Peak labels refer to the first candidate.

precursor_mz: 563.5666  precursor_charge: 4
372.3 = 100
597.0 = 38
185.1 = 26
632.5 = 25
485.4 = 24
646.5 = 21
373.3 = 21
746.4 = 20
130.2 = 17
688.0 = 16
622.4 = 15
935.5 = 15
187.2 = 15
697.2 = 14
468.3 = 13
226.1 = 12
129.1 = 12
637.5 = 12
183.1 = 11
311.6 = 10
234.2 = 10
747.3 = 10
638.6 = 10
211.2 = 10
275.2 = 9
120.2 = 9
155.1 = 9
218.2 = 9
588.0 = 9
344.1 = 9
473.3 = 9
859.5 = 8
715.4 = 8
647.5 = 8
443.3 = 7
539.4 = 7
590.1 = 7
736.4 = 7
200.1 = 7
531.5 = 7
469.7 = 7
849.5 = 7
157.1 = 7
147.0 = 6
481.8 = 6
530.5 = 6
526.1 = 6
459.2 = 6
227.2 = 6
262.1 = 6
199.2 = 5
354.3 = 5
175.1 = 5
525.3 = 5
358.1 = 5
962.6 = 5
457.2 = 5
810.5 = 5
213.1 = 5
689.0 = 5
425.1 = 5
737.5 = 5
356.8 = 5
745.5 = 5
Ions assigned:
m/z 120.2: imm(F)
m/z 129.1: y1-H2O
m/z 130.2: y1-NH3
m/z 183.1: b2-NH3
m/z 218.2: y2
m/z 275.2: y3
m/z 354.3: y4-H2O
m/z 372.3: y4
m/z 373.3: y4 M+1
m/z 481.8: b9²⁺
m/z 485.4: y5
m/z 539.4: b10²⁺
m/z 588.0: y11²⁺ or b11-H2O²⁺
m/z 597.0: b11²⁺
m/z 632.5: y6
m/z 637.5: b12-H2O²⁺ or b6
m/z 646.5: b12²⁺
m/z 688.0: b13-H2O²⁺
m/z 697.2: b13²⁺
m/z 736.4: b7
m/z 746.4: y7
m/z 747.3: y7 M+1
m/z 810.5: b15²⁺
m/z 849.5: b8
m/z 859.5: y8
m/z 962.6: b9
Match: KAHGDKVILDDVTLNFLPGAK 0.99
Modifications: none; Share of listed intensity explained: 58%; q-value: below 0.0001; Neutral mass: 2250.237 Da; Order taken from the database: K1-V7, A20-K21

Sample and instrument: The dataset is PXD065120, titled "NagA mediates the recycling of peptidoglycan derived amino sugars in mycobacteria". The sample comes from Mycolicibacterium smegmatis. Sample details: material: whole cells; medium: Middlebrook 7H9; time: mid-exponential phase (OD600 0.8); genotype: wild type. Proteolysis: trypsin. Measured on Orbitrap Fusion. Expect fragment mass errors of up to 0.5 m/z.